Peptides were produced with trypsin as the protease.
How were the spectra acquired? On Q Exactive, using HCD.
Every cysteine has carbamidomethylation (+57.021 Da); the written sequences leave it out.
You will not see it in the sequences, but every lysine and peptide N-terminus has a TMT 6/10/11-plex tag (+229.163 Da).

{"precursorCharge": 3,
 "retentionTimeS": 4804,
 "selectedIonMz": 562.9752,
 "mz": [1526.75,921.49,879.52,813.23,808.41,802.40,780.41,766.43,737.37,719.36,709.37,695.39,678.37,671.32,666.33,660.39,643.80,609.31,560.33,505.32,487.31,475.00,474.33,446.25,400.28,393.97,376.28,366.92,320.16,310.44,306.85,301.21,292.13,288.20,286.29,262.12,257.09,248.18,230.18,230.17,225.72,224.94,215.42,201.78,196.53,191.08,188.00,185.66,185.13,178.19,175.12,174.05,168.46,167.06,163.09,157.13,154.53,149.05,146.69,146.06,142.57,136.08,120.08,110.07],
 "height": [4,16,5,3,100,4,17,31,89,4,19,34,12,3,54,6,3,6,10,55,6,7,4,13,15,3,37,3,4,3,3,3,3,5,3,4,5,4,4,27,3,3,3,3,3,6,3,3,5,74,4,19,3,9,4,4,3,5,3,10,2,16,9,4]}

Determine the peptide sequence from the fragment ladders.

Since the precursor at m/z 562.9752 has charge 3+, its neutral mass is 1685.904 Da.

y ions: C-terminus first, starting mass water plus a proton (19.018):
y1 376.28: +357.26 = K(+229.16)
y2 505.32: +129.04 = E
y3 695.39: +190.07 = W(+3.99)
y4 766.43: +71.04 = A
y5 879.52: +113.09 = L/I
The last y ion falls 807.39 short of MH+, which corresponds to a gap of unknown composition

The b series goes from the N-terminus, and its starting value is a proton (1.007):
b2 446.25: +445.24 = a gap, perhaps D + T, or E + S, after taking off the terminal +229.16
b3 609.31: +163.06 = Y
b4 666.33: +57.02 = G
b5 737.37: +71.04 = A
b6 808.41: +71.04 = A
b7 921.49: +113.08 = L/I

These singly charged ions give only part of the sequence: [445.24 Da]YGAALAW[+3.9949]EK. Mass does not tell L from I, so L stands for either.

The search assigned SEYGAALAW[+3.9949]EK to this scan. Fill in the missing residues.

[+229.1629]-SE accounts for the 445.24 gap (calc. 445.238).
Whole peptide: calculated 1685.903 Da, measured 1685.904.

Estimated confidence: strong
Annotated peaks:
376.28	y1
505.32	y2
695.39	y3
766.43	y4
879.52	y5
446.25	b2
609.31	b3
666.33	b4
737.37	b5
808.41	b6
921.49	b7
487.31	y2-H2O
678.37	y3-NH3
719.36	b5-H2O
709.37	a5
780.41	a6
157.13	int. AL-CO
185.13	int. AL
262.12	int. AW[+3.9949]
292.13	int. YGA
136.08	imm Y
230.17	intact tag